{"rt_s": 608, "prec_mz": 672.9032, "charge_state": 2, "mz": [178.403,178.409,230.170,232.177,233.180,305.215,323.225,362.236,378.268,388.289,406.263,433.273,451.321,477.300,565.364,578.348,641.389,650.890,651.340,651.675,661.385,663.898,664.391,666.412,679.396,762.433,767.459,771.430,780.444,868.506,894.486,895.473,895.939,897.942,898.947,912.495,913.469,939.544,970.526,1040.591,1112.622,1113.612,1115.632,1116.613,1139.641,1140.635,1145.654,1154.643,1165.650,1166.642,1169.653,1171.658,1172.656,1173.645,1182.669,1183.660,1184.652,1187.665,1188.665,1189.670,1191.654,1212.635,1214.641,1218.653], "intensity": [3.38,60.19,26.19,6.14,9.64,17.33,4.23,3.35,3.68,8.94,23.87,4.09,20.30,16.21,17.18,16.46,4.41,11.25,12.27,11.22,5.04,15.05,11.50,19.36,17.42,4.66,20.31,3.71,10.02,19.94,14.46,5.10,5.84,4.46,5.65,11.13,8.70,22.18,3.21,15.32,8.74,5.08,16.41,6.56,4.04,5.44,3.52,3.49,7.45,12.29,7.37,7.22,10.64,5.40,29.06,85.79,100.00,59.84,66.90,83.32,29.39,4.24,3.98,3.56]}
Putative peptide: (tmtpro)-TATTTNK(tmtpro) [weak, 40%]; alternatively (tmtpro)-ATTTTNK(tmtpro) [very weak, 30%]; alternatively another sequence or form [very weak, 30%]
Two adjacent residues could be the other way round.
Peak assignments, taking the likeliest candidate:
mz,ion
451.321,y1
565.364,y2
666.412,y3
767.459,y4
868.506,y5
939.544,y6
406.263,b1
477.300,b2
578.348,b3
679.396,b4
780.444,b5
894.486,b6
661.385,b4-H2O
762.433,b5-H2O
378.268,a1
663.898,p-H2O(2+)
664.391,p-NH3(2+)
305.215,tag ion

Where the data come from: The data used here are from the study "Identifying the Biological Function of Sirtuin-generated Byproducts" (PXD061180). The sample material stems from Homo sapiens. The sample: strain: HCT116; material: cell lysate; extract: soluble fraction after 48-58 °C heat gradient; multiplexed treatments: water control, O-acetyl-ADP-ribose, ADP-ribose, nicotinamide, NAD, AMP (1 mM each). Digest: trypsin. Recorded with HCD fragmentation (instrument: Orbitrap Fusion Lumos).